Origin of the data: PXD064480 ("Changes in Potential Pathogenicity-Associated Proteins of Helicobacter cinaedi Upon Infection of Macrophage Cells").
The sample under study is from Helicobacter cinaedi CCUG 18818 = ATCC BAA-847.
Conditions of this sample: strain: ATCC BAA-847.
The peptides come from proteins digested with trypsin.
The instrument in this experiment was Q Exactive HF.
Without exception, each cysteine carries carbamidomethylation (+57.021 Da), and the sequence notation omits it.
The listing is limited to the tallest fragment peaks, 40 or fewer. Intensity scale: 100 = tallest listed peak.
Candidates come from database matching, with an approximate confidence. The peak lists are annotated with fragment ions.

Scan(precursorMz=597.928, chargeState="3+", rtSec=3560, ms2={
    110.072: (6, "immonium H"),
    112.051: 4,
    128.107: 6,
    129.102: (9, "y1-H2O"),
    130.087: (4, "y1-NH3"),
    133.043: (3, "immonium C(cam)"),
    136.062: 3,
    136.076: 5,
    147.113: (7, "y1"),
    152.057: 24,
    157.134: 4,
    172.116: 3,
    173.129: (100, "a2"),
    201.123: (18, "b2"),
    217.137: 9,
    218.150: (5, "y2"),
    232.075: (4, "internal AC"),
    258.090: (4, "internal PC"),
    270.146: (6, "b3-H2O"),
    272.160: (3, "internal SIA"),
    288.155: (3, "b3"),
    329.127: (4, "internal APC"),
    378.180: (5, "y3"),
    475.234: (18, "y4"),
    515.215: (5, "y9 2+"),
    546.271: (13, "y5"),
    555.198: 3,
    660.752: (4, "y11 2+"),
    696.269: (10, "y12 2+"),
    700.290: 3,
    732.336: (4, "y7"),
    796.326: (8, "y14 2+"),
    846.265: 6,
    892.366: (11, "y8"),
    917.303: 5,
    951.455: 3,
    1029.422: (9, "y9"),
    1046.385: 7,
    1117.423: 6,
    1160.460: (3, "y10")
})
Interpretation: SISIACMHCADAPCAK
ID confidence: 0.99
Molecular formula: C71H118N22O24S4 | Share of listed intensity explained: 74% | Cleavages seen: 13 of 15 | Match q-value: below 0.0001 | From protein: Formate dehydrogenase beta subunit (fdhB, A0AAI8MMX7) | Protein positions: 65-80 | Neutral mass: 1790.762 Da | Residues whose order the peaks leave open: S1-I2, A10-D11